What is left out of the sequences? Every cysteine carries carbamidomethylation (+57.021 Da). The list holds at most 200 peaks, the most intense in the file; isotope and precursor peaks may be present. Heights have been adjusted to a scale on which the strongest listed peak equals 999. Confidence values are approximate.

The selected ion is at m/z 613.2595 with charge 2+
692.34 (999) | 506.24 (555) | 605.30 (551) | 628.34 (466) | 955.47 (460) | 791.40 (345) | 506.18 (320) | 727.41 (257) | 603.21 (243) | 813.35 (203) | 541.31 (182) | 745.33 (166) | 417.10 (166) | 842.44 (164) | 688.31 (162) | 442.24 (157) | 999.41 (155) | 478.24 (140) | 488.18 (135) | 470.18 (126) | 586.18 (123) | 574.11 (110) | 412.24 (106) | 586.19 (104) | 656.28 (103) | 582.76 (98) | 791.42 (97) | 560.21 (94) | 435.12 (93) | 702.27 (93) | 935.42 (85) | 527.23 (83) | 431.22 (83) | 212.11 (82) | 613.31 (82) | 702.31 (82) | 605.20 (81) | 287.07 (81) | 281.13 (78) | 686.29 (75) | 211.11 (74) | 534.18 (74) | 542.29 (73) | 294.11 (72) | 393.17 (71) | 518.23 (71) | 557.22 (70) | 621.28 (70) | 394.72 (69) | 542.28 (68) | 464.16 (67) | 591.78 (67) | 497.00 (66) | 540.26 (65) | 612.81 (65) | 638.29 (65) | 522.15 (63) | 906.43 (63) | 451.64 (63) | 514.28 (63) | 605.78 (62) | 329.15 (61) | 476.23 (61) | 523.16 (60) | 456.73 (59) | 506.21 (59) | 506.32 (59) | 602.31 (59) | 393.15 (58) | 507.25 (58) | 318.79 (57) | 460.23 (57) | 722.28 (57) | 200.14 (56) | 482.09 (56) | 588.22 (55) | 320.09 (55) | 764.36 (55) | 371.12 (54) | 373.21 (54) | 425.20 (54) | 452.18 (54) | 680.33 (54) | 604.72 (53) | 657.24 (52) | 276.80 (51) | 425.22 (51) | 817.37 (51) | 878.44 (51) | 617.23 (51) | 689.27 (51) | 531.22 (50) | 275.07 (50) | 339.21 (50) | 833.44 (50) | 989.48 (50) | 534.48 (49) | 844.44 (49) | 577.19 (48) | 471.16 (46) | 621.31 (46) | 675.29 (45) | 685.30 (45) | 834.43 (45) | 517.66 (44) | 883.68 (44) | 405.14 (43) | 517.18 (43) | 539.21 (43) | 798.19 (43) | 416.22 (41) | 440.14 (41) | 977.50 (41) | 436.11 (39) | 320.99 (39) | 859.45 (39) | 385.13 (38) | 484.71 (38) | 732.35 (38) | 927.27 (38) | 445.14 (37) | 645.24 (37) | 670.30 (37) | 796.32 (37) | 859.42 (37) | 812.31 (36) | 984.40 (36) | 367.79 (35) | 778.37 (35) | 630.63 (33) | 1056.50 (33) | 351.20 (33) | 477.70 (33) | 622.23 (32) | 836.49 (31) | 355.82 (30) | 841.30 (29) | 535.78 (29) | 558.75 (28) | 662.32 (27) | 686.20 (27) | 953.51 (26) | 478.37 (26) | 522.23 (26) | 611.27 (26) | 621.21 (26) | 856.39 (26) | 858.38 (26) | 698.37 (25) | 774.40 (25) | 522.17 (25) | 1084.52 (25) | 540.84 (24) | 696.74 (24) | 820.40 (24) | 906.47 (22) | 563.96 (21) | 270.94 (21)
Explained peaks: 692.34 -> y6 | 506.24 -> y4 | 605.30 -> y5 | 628.34 -> y6-CH4SO | 791.40 -> y7 | 727.41 -> y7-CH4SO | 603.21 -> b6-H2O | 541.31 -> y5-CH4SO | 417.10 -> b4-H2O | 842.44 -> y8-CH4SO | 442.24 -> y4-CH4SO | 470.18 -> b5-CH4SO | 656.28 -> b7-CH4SO | 435.12 -> b4 | 702.27 -> b7-H2O | 527.23 -> y9^2 | 534.18 -> b5 | 518.23 -> y9-H2O^2 | 557.22 -> b6-CH4SO | 906.43 -> y8 | 320.09 -> b3 | 371.12 -> b4-CH4SO | 621.21 -> b6
Proposed peptides:
1) GDM(ox)DVSVPSM(ox)R: 99%
Elemental formula: C47H80N14O20S2
Monoisotopic mass: 1224.5115 Da
Precursor error: -5.7 ppm
Matched intensity: 38%
From protein: AHNAK nucleoprotein (AHNAK, A0A3Q1NE82)
Location: 5055-5065
Species: Bos taurus

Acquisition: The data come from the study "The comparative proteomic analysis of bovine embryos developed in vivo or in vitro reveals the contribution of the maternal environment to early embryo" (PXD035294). This one is from Bos taurus. The sample: material: pool of 4 embryos; time: blastocyst. Digestion enzyme: trypsin. The mass spectrometer was timsTOF.